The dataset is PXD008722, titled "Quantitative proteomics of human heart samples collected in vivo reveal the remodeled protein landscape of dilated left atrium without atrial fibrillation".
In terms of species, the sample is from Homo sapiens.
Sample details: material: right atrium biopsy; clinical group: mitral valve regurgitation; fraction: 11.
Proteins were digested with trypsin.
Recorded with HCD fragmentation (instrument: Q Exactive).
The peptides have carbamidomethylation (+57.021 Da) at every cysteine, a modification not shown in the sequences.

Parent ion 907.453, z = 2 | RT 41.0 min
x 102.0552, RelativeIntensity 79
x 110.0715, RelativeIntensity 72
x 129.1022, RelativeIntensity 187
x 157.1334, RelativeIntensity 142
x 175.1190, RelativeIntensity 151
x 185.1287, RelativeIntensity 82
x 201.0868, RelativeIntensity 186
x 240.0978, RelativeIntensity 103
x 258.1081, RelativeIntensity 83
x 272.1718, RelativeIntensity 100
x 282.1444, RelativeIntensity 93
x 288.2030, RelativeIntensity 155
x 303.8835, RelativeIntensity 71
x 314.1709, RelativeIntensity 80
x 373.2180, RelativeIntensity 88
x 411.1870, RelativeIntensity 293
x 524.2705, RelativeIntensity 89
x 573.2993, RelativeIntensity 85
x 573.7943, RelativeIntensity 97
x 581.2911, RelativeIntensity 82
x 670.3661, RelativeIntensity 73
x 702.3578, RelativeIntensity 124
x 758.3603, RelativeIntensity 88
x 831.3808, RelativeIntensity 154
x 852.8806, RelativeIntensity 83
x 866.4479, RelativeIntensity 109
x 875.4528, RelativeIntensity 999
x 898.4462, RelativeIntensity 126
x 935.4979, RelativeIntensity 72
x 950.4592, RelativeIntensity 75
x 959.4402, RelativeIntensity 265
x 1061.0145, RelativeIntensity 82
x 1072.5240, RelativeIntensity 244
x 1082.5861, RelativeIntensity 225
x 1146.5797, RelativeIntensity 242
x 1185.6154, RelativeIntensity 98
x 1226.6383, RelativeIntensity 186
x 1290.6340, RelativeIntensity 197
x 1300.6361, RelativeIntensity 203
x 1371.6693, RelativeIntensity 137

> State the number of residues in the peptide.
16 residues long.

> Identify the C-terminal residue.
Residue: arginine (R).

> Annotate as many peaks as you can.
175.12 -> y1, 288.20 -> y2, 950.46 -> y7, 1146.58 -> y9, 573.79 -> y9++, 1290.63 -> y11, 702.36 -> y12++, 282.14 -> b3, 411.19 -> b4, 524.27 -> b5, 581.29 -> b6, 1082.59 -> y9-CH4SO, 1226.64 -> y11-CH4SO, 670.37 -> y12-CH4SO++, 875.45 -> precursor-CH4SO++, 898.45 -> precursor-H2O++, 314.17 -> internal AEL, 102.06 -> Imm-E

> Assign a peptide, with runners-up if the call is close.
1) [Gln->pyro-Glu]-QVAELGSPVKM[Oxidation]EEEIR - 0.99

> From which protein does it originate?
Spondin-1 (SPON1, Q9HCB6), residues 258 to 273.